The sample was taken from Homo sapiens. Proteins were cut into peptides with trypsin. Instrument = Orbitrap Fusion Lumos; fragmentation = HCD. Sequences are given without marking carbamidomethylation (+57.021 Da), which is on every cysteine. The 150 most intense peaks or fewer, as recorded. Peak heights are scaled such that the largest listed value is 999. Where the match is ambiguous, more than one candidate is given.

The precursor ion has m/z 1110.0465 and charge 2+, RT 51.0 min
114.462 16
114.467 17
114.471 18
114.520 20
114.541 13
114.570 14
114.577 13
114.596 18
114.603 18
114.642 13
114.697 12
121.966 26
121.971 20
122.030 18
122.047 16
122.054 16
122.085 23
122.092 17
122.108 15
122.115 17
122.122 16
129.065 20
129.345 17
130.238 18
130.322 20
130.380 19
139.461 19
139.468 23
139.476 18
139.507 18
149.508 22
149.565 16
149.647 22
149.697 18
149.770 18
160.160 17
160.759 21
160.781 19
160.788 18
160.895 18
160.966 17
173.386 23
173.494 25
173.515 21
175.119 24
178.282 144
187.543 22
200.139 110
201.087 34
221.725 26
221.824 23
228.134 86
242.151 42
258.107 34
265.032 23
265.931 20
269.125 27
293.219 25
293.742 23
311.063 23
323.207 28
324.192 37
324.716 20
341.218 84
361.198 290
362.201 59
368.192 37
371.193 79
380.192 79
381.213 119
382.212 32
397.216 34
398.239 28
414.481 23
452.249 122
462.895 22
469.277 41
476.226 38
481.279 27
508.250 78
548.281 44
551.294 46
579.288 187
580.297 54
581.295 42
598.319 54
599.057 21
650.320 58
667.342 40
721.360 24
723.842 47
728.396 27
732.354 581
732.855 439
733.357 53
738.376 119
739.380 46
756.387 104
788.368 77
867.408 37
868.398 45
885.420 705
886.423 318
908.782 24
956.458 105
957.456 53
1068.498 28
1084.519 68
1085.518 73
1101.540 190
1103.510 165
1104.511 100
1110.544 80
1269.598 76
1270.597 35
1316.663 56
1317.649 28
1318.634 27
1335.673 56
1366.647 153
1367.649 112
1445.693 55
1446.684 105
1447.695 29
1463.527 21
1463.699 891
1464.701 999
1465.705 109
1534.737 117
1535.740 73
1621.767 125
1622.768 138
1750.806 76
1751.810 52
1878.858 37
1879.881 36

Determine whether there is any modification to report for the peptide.
None to report.

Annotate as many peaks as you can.
y1 +R 175.12, y2 +W 361.20, y3 +D 476.23, y6 +PNT 788.37, y7 +P 885.42, y8 +A 956.46, y9 +Q 1084.52, y11 +GQ 1269.60, y12 +P 1366.65, y13 +P 1463.70, y13^2 732.35, y14 +A 1534.74, y15 +S 1621.77, y16 +E 1750.81, y18 +GA 1878.86, b2 +QV 228.13, b3 +L 341.22, b4 +G 398.24, b5 +A 469.28, b6 +E 598.32, b8 +SA 756.39, y7-H2O 867.41, y7-NH3 868.40, y13-H2O 1445.69, y13-NH3 1446.68, y13-NH3^2 723.84, b3-H2O 323.21, b3-NH3 324.19, b4-NH3 381.21, b5-NH3 452.25, b7-H2O 667.34, b8-H2O 738.38, b14-H2O 1316.66, b14-NH3 1317.65, a2 200.14, a8 728.40, parent-NH3^2 1101.54, internal GA 129.07, internal AE 201.09, internal LGA 242.15, internal GAE 258.11, internal LGAE 371.19, internal PPGQ 380.19, internal PPGQQ 508.25, internal PPGQQA 579.29, y2 13C 362.20, internal PPGQQA 13C 580.30, internal PPGQQA 13C2 581.30, y13^2 13C 732.86, y13^2 13C2 733.36, b8-H2O 13C 739.38, y7 13C 886.42, y8 13C 957.46, y9 13C 1085.52, y11 13C 1270.60, y12 13C 1367.65, y13-NH3 13C 1447.70, y13 13C 1464.70, y13 13C2 1465.71, y14 13C 1535.74, y15 13C 1622.77, y16 13C 1751.81

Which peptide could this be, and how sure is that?
QVLGAESAPPGQQAPPNTDWR
Est. probability: 99%

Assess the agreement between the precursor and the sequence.
Computed m/z 1110.0456, giving +0.8 ppm error.